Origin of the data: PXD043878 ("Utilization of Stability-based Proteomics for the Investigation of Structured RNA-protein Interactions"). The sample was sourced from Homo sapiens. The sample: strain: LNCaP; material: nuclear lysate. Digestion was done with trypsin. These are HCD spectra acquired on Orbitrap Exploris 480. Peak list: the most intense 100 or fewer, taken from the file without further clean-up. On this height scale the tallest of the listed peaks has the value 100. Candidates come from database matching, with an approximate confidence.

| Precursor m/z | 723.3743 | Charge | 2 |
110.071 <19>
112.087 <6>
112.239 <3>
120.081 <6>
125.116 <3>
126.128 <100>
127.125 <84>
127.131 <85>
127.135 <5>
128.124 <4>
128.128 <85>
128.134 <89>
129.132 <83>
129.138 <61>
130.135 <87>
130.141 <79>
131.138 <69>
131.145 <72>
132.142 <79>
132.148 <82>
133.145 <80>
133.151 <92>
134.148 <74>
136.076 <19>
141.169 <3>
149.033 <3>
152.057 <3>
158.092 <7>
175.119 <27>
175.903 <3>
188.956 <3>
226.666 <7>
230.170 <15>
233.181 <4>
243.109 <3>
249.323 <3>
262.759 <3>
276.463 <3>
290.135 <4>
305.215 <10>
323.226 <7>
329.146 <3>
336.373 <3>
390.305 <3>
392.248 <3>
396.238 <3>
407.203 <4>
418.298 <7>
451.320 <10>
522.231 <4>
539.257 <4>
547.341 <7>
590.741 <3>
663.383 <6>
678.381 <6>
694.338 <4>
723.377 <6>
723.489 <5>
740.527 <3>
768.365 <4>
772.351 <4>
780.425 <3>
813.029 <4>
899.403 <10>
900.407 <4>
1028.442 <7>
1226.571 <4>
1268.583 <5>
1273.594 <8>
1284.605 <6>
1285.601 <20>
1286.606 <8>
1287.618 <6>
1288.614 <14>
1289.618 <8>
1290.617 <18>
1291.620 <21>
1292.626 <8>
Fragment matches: 175.12: y1 +R | 539.26: y4 +NSY | 768.37: y6 +TQ | 899.40: y7 +M | 1028.44: y8 +E | 418.30: b1 +[+304.2071]-L | 547.34: b2 +E | 678.38: b3 +M | 158.09: y1-NH3 | 407.20: y3-H2O | 522.23: y4-NH3 | 390.31: a1 | 723.38: precursor 2+ | 112.09: Imm-R-NH3 | 136.08: Imm-Y | 305.22: cleaved tag | 126.13: reporter | 127.13: reporter | 127.13: reporter | 127.14: reporter | 128.12: reporter | 128.13: reporter | 128.13: reporter | 129.13: reporter | 129.14: reporter | 130.14: reporter | 130.14: reporter | 131.14: reporter | 131.15: reporter | 132.14: reporter | 132.15: reporter | 133.15: reporter | 133.15: reporter | 134.15: reporter | 900.41: y7 M+1
Best match: [+304.2071]-LEMTQNSYR
Probability: 0.99
Could also be: none in contention
Modified residues: a TMTpro tag on the N-terminus
Theoretical neutral mass: 1444.7305 Da
Precursor mass error: +2.4 ppm
Backbone bonds with an ion: 5 of 8
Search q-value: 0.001
From protein: Serine/threonine-protein kinase ATR (ATR, Q13535)
Position in protein: 1887-1895
Species: Homo sapiens
Precursor neutral mass: 1444.734 Da
Order taken from the database: T4-Q5, N6-Y8